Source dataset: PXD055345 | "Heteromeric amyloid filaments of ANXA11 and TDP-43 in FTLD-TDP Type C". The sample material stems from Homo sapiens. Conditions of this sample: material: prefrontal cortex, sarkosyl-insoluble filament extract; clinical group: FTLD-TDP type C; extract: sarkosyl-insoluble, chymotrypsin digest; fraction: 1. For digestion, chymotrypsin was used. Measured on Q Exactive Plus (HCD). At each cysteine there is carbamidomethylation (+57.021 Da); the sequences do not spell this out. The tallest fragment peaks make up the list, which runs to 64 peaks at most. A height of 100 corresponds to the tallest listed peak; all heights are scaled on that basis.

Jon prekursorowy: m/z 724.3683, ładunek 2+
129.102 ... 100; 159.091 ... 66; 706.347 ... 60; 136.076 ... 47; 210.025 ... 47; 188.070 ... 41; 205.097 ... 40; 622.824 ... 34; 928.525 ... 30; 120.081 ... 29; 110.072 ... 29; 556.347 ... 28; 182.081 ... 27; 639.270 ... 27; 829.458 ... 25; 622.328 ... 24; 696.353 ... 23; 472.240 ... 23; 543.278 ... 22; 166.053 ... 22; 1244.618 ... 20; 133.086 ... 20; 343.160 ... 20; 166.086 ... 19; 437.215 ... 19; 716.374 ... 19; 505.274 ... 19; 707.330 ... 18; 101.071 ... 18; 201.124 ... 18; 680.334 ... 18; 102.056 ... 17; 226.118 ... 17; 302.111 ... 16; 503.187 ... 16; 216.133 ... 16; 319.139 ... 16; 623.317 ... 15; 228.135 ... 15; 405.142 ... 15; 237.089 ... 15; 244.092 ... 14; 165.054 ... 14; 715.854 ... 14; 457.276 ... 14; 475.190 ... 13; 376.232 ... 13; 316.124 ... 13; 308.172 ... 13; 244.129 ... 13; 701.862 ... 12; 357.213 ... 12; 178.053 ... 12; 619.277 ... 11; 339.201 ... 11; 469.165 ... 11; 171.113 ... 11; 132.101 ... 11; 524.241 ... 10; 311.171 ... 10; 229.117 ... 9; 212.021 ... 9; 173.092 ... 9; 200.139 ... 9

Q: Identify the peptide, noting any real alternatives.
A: (+42.01)-ASKKVCIVGSGNW (99%)

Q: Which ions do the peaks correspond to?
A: immonium W at 159.091, a(2) at 173.092, y(1) at 205.097, VGS-H2O internal at 226.118, VGS internal at 244.129, y(2)-NH3 at 302.111, b(3)-H2O at 311.171, GSGN internal at 316.124, y(2) at 319.139, IVGS internal at 357.213, b(4) at 457.276, y(5)-NH3 at 503.187, b(5) at 556.347, y(6) at 619.277, b(12)++ at 622.328, precursor-NH3++ at 715.854, b(6) at 716.374, b(7) at 829.458, b(8) at 928.525